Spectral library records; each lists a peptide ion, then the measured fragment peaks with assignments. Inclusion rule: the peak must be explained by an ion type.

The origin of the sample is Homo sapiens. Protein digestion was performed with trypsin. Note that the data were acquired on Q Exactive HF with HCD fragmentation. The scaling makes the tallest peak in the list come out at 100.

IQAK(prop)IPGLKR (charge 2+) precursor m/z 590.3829
84.045 7 imm. Q-NH3
84.082 29 imm. K-NH3
86.097 100 imm. L/I
175.119 27 y1
225.124 15 b2-NH3
242.150 38 b2
256.166 16 int AK(prop)
313.186 9 b3
369.252 7 int AK(prop)I
384.225 6 int QAK(prop)
469.812 7 y8²⁺
497.309 13 b4
525.333 18 y9-NH3²⁺
570.373 90 y5
683.458 28 y6
867.581 20 y7
938.618 84 y8
Est. probability: 0.90

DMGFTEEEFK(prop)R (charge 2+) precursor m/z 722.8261
120.081 37 imm. F
175.119 34 y1
177.103 12 int GF-CO
205.098 7 int GF
219.080 59 a2
247.075 38 b2
304.097 57 b3
306.146 5 int GFT
359.242 10 y2
506.311 18 y3
590.790 5 y9-H2O²⁺
635.353 24 y4
764.395 42 y5
875.433 7 y6-H2O
893.438 45 y6
976.467 7 y7-H2O
994.486 100 y7
1141.561 13 y8
1180.577 6 y9-H2O
1198.575 42 y9
Est. probability: 0.90